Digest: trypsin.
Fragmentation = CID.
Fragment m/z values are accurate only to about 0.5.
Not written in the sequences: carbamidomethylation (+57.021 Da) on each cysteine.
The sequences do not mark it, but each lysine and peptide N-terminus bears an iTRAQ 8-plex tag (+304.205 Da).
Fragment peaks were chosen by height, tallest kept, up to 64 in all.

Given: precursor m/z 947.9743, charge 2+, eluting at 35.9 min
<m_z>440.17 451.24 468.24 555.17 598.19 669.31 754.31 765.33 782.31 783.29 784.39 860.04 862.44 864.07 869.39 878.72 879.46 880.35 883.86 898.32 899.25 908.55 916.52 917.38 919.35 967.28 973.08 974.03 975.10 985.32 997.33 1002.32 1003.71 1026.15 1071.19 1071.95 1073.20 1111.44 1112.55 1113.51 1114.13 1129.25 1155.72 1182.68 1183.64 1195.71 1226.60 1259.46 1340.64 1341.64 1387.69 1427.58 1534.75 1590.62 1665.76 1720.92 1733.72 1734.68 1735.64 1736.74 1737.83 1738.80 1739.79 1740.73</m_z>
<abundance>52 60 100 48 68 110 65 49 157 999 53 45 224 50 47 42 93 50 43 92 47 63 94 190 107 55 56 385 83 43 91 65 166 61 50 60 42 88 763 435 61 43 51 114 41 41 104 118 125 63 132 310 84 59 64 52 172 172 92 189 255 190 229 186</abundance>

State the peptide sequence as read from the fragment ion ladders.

Converting the precursor at m/z 947.9743 (2+) to neutral mass gives 1893.934 Da.

y ions in order from the C-terminus, measured from water plus a proton (19.018):
y ion 783.29: +764.27 = unidentified residues
y ion 898.32: +115.03 = D
y ion 1113.51: +215.19 = a gap, perhaps N + T, or Q + S
y ion 1226.60: +113.09 = L/I
y ion 1340.64: +114.04 = N
y ion 1427.58: +86.94 = S
Whole peptide (MH+) minus the last y ion: 467.36 = Y with the terminal +304.21

Reading the b ions from the N-terminus, with a proton (1.007) as the start:
b1 468.24: +467.23 = Y with the terminal +304.21
b2 555.17: +86.93 = S
b3 669.31: +114.14 = N
b4 782.31: +113.00 = L/I
b5 869.39: +87.08 = S
b7 1112.55: +243.16 = a gap, perhaps D + Q, or E + N, or G + W, or R + S
b8 1259.46: +146.91 = F
b9 1387.69: +128.23 = Q
b10 1534.75: +147.06 = F
b11 1720.92: +186.17 = W
(MH+ - H2O) less the final b ion: 156.01 = R

Across the two ladders, b 869.39 to the complement of y 898.32: 128.24 = Q

The matched peptide reads YSNISQDFQFWR and has a calculated mass of 1893.932 Da. The mass differences alone cannot distinguish L from I.

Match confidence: 99%
Labelled peaks:
m/z 440.17: a1
m/z 468.24: b1
m/z 555.17: b2
m/z 669.31: b3
m/z 754.31: a4
m/z 782.31: b4
m/z 783.29: y5
m/z 784.39: y5 iso1
m/z 869.39: b5
m/z 898.32: y6
m/z 899.25: y6 iso1
m/z 1112.55: b7
m/z 1113.51: y8
m/z 1226.60: y9
m/z 1259.46: b8
m/z 1340.64: y10
m/z 1341.64: y10 iso1
m/z 1387.69: b9
m/z 1427.58: y11
m/z 1534.75: b10
m/z 1720.92: b11